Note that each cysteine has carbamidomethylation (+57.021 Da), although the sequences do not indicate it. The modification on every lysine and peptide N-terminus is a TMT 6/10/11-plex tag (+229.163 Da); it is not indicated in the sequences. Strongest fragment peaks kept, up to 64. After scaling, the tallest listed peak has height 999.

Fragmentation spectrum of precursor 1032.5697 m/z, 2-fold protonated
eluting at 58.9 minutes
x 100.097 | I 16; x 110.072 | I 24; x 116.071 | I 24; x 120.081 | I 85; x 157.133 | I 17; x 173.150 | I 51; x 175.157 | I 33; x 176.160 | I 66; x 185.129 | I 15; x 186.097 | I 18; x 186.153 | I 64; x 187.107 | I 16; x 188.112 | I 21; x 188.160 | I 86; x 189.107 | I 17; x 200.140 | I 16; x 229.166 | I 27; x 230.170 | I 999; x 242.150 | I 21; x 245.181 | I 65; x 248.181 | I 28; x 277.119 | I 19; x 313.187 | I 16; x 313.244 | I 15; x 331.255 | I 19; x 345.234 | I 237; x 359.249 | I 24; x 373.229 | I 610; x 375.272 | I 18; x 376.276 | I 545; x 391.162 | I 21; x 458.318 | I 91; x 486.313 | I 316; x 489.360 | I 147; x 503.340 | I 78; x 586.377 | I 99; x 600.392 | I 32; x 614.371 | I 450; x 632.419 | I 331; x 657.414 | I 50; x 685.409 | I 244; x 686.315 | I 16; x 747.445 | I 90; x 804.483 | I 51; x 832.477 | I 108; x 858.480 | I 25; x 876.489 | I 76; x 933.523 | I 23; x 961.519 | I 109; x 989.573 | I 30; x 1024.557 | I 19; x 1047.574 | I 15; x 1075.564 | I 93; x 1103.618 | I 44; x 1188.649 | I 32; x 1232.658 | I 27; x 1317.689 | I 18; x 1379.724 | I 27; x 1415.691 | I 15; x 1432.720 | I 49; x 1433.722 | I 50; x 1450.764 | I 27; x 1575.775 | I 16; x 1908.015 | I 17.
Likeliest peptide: E[Methyl]LQAFENIEDE[Methyl]IK (confidence 90%)
Cleavages seen: 12 of 12; Protein match: Calsequestrin-1 (Casq1, O09165); Organism: Mus musculus; Observed mass: 2063.125 Da; Order not fixed by the main ion series: none
Interpreted peaks:
230.17 → cleaved tag
373.23 → b1
376.28 → y1
614.37 → b3
632.42 → y3
486.31 → b2
685.41 → b4
345.23 → a1
489.36 → y2
961.52 → b6
832.48 → b5
586.38 → a3
1075.56 → b7
458.32 → a2
747.45 → y4
120.08 → F immonium
876.49 → y5
804.48 → a5
657.41 → a4
1433.72 → b10 iso1
1432.72 → b10
1103.62 → y7
1188.65 → b8
989.57 → y6
1379.72 → y9
1450.76 → y10
1232.66 → y8
858.48 → y5-H2O
359.25 → y1-NH3
933.52 → a6
242.15 → internal LQ
391.16 → internal FEN
277.12 → internal FE
1317.69 → b9
313.19 → internal LQA
1575.78 → b11
1047.57 → a7
1415.69 → b10-NH3

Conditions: Sampled organism(s): Mus musculus. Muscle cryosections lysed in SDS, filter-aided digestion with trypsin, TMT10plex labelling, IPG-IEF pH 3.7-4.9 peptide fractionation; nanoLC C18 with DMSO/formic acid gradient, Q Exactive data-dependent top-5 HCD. Recorded for this sample: strain: C57BL/6 background; material: tibialis anterior muscle; health: mixed: healthy and Duchenne muscular dystrophy models; multiplexed genotypes: wild type, mdx, mdx52 (3 mice each); fraction: IEF fraction 32. Enzyme used for proteolysis: trypsin. For these measurements the instrument was Q Exactive and fragmentation was done by HCD.